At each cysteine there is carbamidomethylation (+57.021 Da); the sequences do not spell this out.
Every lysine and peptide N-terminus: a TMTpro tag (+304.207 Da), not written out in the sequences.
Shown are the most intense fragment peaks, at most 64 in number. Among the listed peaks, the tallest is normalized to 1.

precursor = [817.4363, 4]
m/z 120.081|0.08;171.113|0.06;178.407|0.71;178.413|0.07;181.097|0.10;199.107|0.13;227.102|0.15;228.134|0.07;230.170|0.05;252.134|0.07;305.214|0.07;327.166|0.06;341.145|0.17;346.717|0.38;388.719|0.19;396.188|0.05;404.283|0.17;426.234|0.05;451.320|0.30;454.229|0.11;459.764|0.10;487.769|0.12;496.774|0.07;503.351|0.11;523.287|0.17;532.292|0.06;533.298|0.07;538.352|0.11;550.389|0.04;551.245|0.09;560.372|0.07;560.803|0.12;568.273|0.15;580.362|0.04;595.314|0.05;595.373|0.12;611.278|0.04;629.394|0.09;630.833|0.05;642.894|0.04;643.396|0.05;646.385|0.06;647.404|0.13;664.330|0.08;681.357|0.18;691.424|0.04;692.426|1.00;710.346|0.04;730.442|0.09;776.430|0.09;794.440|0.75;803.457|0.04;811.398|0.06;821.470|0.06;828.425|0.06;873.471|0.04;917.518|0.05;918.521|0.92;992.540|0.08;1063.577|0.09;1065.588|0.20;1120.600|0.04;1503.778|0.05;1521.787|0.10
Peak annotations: y1 = 451.320; y2 = 538.352; y3 = 595.373; y4 = 692.426; y4++ = 346.717; y5 = 821.470; y6 = 918.521; y6++ = 459.764; y7 = 1065.588; y7++ = 533.298; y13++ = 873.471; b1 = 404.283; b2 = 503.351; b3 = 560.372; b4 = 647.404; b5 = 794.440; b7 = 992.540; b8 = 1063.577; b9 = 1120.600; b14 = 1521.787; y5-H2O = 803.457; b4-H2O = 629.394; b5-CH4SO = 730.442; b5-H2O = 776.430; b14-H2O = 1503.778; internal-PT-CO = 171.113; internal-PT-H2O = 181.097; internal-PT = 199.107; internal-PE = 227.102; internal-NL = 228.134; internal-PTAG = 327.166; internal-PEN = 341.145; internal-PENL = 454.229; internal-PENLN = 568.273; internal-PENLNL = 681.357; imm. F = 120.081; tag ion = 305.214
Call: VVGSM(ox)PTAGSAGSVPENLNLFPEPGSK (prob. 0.99)
Mods: oxidation on M5
Monoisotopic mass: 3265.7150 Da
Mass error: +0.3 ppm
Cleavages seen: 16 of 26
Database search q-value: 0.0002
Protein: Stromal membrane-associated protein 2 (SMAP2, Q8WU79)
Taxon: Homo sapiens

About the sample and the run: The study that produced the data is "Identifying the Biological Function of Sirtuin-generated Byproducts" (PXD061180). Origin (species): Homo sapiens. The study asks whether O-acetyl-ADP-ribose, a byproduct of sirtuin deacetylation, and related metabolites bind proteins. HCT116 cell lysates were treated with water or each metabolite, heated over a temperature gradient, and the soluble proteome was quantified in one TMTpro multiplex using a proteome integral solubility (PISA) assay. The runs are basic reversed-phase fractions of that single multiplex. Recorded for this sample: strain: HCT116; material: cell lysate; extract: soluble fraction after 48-58 °C heat gradient; multiplexed treatments: water control, O-acetyl-ADP-ribose, ADP-ribose, nicotinamide, NAD, AMP (1 mM each). Protein cleavage by trypsin. These are HCD spectra acquired on Orbitrap Fusion Lumos.